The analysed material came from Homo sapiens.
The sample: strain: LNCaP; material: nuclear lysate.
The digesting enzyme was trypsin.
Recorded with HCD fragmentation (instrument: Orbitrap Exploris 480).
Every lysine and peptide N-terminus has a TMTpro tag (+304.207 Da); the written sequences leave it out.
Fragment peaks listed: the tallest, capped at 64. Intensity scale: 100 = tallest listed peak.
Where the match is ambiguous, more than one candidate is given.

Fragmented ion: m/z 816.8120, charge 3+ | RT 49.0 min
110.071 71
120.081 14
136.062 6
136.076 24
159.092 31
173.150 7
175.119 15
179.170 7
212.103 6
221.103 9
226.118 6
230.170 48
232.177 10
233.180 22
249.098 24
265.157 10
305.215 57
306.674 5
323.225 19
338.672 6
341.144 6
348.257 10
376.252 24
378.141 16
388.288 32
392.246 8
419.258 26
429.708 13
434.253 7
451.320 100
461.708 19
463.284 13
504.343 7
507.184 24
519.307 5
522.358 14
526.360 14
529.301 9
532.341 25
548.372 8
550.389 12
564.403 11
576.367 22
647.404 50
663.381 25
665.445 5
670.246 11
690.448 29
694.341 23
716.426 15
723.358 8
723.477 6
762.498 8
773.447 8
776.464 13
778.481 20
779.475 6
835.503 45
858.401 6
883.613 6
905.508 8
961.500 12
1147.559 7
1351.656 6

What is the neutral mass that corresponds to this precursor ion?
It is 2447.414 Da, since (m/z − 1.00728) × 3 gives that value.

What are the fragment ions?
y1+: 451.320
b1+: 419.258
b2+: 532.341
b3+: 663.381
b4+: 776.464
b5+: 905.508
a2+: 504.343
whole tag: 305.215

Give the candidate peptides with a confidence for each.
NLMIETTEDTIKK
Probability: 0.99
Close rivals: -

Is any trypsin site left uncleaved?
The sequence shows 1: after K12.

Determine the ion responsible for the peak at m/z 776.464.
The ion at m/z 776.464 is b4+, corresponding to the first 4 residues (NLMI), charge 1+.

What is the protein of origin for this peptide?
RNA-binding protein 47 (RBM47, A0AV96), residues 252 to 264.